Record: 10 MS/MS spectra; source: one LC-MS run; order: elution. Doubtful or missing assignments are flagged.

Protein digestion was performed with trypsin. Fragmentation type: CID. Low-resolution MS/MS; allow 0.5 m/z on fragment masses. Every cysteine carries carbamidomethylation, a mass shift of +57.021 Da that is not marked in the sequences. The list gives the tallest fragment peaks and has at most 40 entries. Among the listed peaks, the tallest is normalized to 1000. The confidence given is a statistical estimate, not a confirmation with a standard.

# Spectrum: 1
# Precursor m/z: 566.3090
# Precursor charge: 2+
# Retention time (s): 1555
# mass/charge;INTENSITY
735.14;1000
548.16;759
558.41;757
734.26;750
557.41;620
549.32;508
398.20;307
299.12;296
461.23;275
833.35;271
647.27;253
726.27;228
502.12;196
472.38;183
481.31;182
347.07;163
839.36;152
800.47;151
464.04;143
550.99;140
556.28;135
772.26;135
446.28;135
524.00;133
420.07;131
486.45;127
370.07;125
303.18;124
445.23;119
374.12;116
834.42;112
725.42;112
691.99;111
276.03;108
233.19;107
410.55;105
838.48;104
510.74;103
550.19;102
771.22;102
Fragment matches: 548.16 y5+; 734.26 y7+; 557.41 p-H2O++; 398.20 b4+; 299.12 b3+; 461.23 y4+; 833.35 y8+; 647.27 y6+; 481.31 y9++; 347.07 y3+; 839.36 b9-NH3+; 556.28 a6+; 370.07 a4+; 834.42 y8+ iso1; 276.03 y2+
Likeliest peptide: LGQVSVSNATR (confidence 99%)
Molecular formula: C46H82N16O17
Precursor error: -0.8 ppm
Explained intensity: 47%
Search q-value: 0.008
Stretches of unproven order: L1-G2, T10-R11

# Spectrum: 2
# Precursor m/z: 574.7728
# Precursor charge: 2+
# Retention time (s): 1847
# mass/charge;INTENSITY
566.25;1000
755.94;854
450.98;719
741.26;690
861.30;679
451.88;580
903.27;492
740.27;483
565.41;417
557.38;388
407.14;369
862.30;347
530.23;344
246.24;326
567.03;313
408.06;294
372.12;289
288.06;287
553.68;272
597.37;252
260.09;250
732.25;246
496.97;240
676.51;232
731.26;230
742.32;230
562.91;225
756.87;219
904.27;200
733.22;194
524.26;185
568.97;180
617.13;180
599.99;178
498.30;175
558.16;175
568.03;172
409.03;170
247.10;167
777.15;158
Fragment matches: 861.30 y7+; 903.27 b7+; 565.41 p-H2O++; 862.30 y7+ iso1; 246.24 y2+; 288.06 b2+; 260.09 a2+; 732.25 y6+; 904.27 b7+ iso1; 524.26 y8++; 498.30 y4+
Likeliest peptide: TWESFHDVK (confidence 70%)

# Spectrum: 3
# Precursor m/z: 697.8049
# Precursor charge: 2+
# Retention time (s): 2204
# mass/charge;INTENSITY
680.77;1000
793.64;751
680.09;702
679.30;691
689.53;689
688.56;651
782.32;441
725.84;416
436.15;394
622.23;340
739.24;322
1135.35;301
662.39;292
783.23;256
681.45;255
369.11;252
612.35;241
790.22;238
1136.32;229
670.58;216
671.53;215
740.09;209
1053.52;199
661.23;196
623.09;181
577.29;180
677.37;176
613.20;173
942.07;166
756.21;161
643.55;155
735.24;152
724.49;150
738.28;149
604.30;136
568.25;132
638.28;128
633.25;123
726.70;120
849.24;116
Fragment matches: 688.56 p-H2O++; 436.15 y4+; 622.23 y5+; 1135.35 y10+; 1136.32 y10+ iso1; 623.09 y5+ iso1; 756.21 b7-NH3+; 735.24 y6+; 604.30 y5-H2O+; 568.25 y10++; 849.24 y7+
Likeliest peptide: CVDGNNLWSDSK (confidence 90%)
Molecular formula: C57H87N17O22S
Precursor error: +1.4 ppm
Explained intensity: 23%
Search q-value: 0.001
Stretches of unproven order: C1-V2, D3-N5, S9-K12

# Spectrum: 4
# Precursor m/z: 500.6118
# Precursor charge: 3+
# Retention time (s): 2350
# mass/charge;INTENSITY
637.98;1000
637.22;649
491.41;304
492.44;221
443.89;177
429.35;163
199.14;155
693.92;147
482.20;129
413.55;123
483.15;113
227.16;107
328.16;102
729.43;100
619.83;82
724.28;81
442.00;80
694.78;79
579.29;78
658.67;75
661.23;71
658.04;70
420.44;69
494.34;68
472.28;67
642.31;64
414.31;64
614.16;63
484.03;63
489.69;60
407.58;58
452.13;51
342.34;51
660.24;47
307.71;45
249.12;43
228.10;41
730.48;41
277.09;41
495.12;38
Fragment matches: nothing assigned
Likeliest peptide: no peptide assigned

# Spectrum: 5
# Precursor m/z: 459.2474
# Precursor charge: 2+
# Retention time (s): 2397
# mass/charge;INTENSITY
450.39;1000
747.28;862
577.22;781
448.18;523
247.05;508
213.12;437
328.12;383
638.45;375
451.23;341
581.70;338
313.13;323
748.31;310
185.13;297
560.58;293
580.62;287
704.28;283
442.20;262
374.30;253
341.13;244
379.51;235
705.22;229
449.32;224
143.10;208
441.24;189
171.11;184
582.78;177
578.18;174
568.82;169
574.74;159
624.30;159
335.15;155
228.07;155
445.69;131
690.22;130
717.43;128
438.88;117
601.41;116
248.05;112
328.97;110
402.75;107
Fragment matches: 450.39 p-H2O++; 747.28 y6+; 577.22 y4+; 448.18 y3+; 748.31 y6+ iso1; 442.20 a5+; 374.30 y6++; 341.13 b4+; 143.10 a2+; 171.11 b2+; 578.18 y4+ iso1; 335.15 y2+; 228.07 b3+; 690.22 y5+
Likeliest peptide: GIGLEICR (confidence 85%)
Molecular formula: C38H68N12O12S
Precursor error: +0.2 ppm
Explained intensity: 46%
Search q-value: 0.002
Stretches of unproven order: G1-I2, C7-R8

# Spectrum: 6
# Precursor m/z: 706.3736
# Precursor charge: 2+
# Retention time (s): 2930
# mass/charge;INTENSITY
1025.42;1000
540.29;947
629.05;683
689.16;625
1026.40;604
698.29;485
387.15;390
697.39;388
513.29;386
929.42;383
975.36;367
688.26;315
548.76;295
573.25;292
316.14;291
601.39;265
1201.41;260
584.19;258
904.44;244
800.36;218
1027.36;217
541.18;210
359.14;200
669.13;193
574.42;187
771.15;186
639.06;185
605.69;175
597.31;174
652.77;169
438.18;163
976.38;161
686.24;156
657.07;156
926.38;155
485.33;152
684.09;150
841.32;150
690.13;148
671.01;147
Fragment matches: nothing assigned
Likeliest peptide: none found

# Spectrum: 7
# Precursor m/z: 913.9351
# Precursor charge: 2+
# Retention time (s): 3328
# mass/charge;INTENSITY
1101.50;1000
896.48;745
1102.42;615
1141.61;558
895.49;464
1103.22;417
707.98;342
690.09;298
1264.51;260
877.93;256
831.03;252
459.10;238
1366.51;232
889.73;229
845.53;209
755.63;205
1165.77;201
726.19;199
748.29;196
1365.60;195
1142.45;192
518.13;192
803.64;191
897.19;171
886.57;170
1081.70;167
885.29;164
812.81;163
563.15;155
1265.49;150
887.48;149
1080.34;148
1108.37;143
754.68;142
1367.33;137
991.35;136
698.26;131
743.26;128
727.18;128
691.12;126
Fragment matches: 1101.50 y10+; 1102.42 y10+ iso1; 1264.51 y11+; 726.19 b6+; 1365.60 y12+; 563.15 b5+; 1265.49 y11+ iso1; 698.26 a6+; 743.26 y7+
Likeliest peptide: DCSVTYPTCVSSPILK (confidence 65%)

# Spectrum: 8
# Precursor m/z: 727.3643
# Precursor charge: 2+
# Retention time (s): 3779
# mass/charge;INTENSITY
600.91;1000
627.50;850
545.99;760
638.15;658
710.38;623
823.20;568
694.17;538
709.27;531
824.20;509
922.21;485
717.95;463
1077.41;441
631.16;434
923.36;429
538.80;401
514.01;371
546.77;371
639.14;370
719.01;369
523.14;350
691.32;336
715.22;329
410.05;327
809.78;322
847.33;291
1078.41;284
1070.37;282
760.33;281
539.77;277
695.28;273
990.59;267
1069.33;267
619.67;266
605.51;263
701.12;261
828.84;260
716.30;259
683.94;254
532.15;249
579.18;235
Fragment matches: nothing assigned
Likeliest peptide: none found

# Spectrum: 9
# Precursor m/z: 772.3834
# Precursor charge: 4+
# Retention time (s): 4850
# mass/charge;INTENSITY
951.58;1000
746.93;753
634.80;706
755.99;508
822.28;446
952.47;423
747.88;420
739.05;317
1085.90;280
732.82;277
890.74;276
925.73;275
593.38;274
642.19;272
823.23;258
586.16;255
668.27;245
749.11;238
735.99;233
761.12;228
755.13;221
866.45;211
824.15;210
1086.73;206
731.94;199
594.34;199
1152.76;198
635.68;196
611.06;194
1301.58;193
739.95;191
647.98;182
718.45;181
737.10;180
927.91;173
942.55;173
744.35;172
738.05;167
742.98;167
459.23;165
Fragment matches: nothing assigned
Likeliest peptide: none found

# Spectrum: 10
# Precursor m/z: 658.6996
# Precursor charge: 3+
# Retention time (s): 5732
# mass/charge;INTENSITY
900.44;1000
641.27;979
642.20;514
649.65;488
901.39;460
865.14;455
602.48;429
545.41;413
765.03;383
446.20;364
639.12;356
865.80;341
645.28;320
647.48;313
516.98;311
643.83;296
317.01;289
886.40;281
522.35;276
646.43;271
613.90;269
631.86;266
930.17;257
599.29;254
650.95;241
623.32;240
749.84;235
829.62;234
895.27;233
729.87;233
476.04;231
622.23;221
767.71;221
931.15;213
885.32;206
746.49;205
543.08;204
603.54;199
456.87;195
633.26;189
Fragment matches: 900.44 b17++; 865.14 b16++; 545.41 y10++; 765.03 b14++; 446.20 y4+; 516.98 y5+; 317.01 y3+; 829.62 b15++; 885.32 b8+
Likeliest peptide: AQAQFLLIVVQM[Oxidation]VAEAAR (confidence 60%)